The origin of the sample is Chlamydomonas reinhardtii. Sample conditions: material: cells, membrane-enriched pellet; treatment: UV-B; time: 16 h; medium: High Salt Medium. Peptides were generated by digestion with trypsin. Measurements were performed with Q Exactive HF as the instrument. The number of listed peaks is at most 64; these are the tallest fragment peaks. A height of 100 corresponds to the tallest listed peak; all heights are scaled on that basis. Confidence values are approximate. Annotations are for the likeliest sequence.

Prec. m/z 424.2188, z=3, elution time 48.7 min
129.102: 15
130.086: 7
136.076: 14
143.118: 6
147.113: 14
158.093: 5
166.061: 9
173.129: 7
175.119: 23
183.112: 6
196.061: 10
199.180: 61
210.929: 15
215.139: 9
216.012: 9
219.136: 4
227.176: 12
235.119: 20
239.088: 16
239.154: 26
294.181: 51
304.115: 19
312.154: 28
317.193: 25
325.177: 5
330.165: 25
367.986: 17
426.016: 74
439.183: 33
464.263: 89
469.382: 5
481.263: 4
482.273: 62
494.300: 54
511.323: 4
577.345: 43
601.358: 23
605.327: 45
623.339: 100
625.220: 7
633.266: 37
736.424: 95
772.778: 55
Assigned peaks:
464.263	y4
577.345	y5
317.193	y3
175.119	y1
304.115	b3
136.076	immonium Y
158.093	y1-NH3
Plausible peptides:
- TSDYVQLFAAR | very high
Mods: none
Molecular formula: C57H87N15O18
Calculated monoisotopic mass: 1269.6354 Da
Error: -0.6 ppm
Share of listed intensity explained: 18%
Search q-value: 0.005
Protein: Uncharacterized protein (CHLRE_08g360900v5, A8J493)
Residues: 30-40
Taxon: Chlamydomonas reinhardtii